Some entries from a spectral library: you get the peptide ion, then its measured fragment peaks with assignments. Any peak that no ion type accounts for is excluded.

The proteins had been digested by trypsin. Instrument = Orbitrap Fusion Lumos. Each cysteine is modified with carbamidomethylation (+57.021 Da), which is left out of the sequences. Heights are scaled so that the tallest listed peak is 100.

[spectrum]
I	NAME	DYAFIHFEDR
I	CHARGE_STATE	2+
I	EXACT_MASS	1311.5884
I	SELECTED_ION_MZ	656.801
Mass | Relative (%) | Ion
:-: | :-: | :-:
175.119 | 23.3 | y1
251.102 | 46.4 | a2
279.096 | 44.7 | b2
350.136 | 26.0 | b3
566.252 | 23.3 | y4
703.311 | 100.0 | y5
816.398 | 42.1 | y6
963.467 | 67.5 | y7
1034.494 | 25.5 | y8
Confidence: 99%

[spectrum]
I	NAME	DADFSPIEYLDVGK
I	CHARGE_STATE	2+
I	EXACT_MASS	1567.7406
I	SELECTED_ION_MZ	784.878
Mass | Relative (%) | Ion
:-: | :-: | :-:
136.075 | 14.4 | Imm-Y
159.076 | 37.6 | a2
183.149 | 24.2 | int(PI-28)
187.071 | 66.1 | b2
204.134 | 33.5 | y2
211.144 | 20.3 | int(PI)
235.107 | 38.7 | int(FS)
302.098 | 98.3 | b3
303.202 | 23.7 | y3
340.187 | 45.4 | int(PIE)
392.178 | 12.2 | int(YLD)
418.228 | 24.3 | y4
427.219 | 13.3 | int(SPIE)
449.164 | 11.6 | b4
517.281 | 13.0 | y9^2+
521.225 | 14.5 | int(EYLD)
531.313 | 25.6 | y5
694.376 | 32.6 | y6
731.357 | 76.2 | int(PIEYLD)
823.417 | 36.5 | y7
936.496 | 14.7 | y8
1033.550 | 100.0 | y9
1120.578 | 32.2 | y10
Confidence: 99%

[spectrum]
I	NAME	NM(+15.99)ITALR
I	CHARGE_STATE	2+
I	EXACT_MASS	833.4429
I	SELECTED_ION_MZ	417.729
Mass | Relative (%) | Ion
:-: | :-: | :-:
158.092 | 5.4 | y1-17
175.118 | 29.5 | y1
197.129 | 5.3 | int(IT-18)
198.087 | 8.1 | b2-64
215.138 | 4.6 | int(IT)
245.058 | 5.1 | b2-17
262.085 | 19.5 | b2
271.177 | 9.7 | y2-17
288.202 | 12.3 | y2
359.239 | 20.3 | y3
460.287 | 100.0 | y4
555.357 | 3.8 | y5-18
573.370 | 68.3 | y5
656.412 | 4.0 | y6-64
Confidence: 99%

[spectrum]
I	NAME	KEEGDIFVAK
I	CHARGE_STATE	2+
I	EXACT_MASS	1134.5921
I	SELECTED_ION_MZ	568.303
Mass | Relative (%) | Ion
:-: | :-: | :-:
120.080 | 24.9 | Imm-F
129.102 | 100.0 | y1-18
130.086 | 23.5 | y1-17
147.113 | 45.0 | y1
200.139 | 13.5 | y2-18
201.123 | 8.1 | y2-17
218.150 | 60.2 | y2
240.134 | 19.2 | b2-18
241.117 | 8.0 | b2-17
258.145 | 11.1 | b2
286.141 | 7.9 | int(GDI)
317.218 | 22.6 | y3
369.176 | 9.7 | b3-18
387.188 | 12.2 | b3
464.286 | 24.7 | y4
542.209 | 8.0 | b5-17
559.239 | 17.7 | b5
577.370 | 13.3 | y5
644.323 | 7.8 | a6
655.290 | 10.2 | b6-17
672.317 | 31.9 | b6
749.416 | 19.2 | y7
802.360 | 14.4 | b7-17
819.386 | 62.2 | b7
861.432 | 26.7 | y8-17
878.458 | 58.5 | y8
918.455 | 24.6 | b8
989.495 | 17.3 | b9
1007.495 | 40.8 | y9
1135.594 | 97.2 | parent
Confidence: 99%

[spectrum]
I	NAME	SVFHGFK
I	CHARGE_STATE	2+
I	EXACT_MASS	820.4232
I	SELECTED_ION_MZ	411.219
Mass | Relative (%) | Ion
:-: | :-: | :-:
110.071 | 11.4 | Imm-H
120.081 | 19.8 | Imm-F
129.102 | 16.4 | y1-18
130.086 | 9.4 | y1-17
147.113 | 16.8 | y1
159.113 | 100.0 | a2
187.108 | 12.1 | b2
195.088 | 11.0 | int(HG)
257.140 | 7.7 | int(FH-28)
285.135 | 34.3 | int(FH)
294.182 | 5.6 | y2
342.156 | 32.6 | int(FHG)
351.203 | 37.0 | y3
470.251 | 5.1 | y4-18
471.231 | 2.1 | b4
488.262 | 33.0 | y4
489.228 | 5.2 | int(FHGF)
528.257 | 3.6 | b5
635.329 | 51.0 | y5
734.400 | 4.5 | y6
Confidence: 99%